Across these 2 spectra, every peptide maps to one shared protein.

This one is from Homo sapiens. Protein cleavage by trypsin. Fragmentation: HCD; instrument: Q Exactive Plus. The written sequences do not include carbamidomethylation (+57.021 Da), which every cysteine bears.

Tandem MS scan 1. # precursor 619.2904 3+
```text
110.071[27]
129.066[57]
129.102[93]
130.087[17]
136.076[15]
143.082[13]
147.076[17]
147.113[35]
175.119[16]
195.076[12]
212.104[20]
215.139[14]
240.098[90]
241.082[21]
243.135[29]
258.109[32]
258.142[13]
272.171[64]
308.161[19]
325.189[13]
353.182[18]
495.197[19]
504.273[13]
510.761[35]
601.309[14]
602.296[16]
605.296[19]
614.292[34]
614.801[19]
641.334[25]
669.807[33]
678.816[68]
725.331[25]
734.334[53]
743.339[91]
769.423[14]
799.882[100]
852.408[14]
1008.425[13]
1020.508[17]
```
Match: EQLEEEEEAKHN(+0.98)LEK
Chance of being right: 95%
Fragment annotation:
- 147.113: y(1)
- 504.273: y(4)
- 641.334: y(5)
- 769.423: y(6)
- 614.292: y(10)^2+
- 678.816: y(11)^2+
- 743.339: y(12)^2+
- 799.882: y(13)^2+
- 258.109: b(2)
- 129.102: y(1)-H2O
- 130.087: y(1)-NH3
- 258.142: y(2)-H2O
- 605.296: y(10)-H2O^2+
- 669.807: y(11)-H2O^2+
- 734.334: y(12)-H2O^2+
- 240.098: b(2)-H2O
- 241.082: b(2)-NH3
- 353.182: b(3)-H2O
- 215.139: int LE-CO
- 243.135: int LE
- 110.071: imm. H

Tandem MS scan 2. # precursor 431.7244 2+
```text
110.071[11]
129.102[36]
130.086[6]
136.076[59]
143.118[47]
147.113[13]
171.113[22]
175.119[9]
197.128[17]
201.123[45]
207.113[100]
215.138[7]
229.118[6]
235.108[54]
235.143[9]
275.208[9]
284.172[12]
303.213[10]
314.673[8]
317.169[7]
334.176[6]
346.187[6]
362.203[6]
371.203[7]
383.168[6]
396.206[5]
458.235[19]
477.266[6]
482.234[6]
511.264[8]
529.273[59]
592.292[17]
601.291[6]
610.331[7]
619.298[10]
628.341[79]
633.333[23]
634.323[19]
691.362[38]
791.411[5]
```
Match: AYVASSHK
Chance of being right: 99%
Fragment annotation:
- 147.113: y(1)
- 284.172: y(2)
- 371.203: y(3)
- 458.235: y(4)
- 529.273: y(5)
- 628.341: y(6)
- 314.673: y(6)^2+
- 791.411: y(7)
- 396.206: y(7)^2+
- 235.108: b(2)
- 334.176: b(3)
- 129.102: y(1)-H2O
- 130.086: y(1)-NH3
- 511.264: y(5)-H2O
- 610.331: y(6)-H2O
- 207.113: a(2)
- 143.118: int VA-CO
- 171.113: int VA
- 383.168: int ASSH
- 110.071: imm. H
- 136.076: imm. Y

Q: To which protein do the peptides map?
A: Myosin-9 (MYH9, P35579).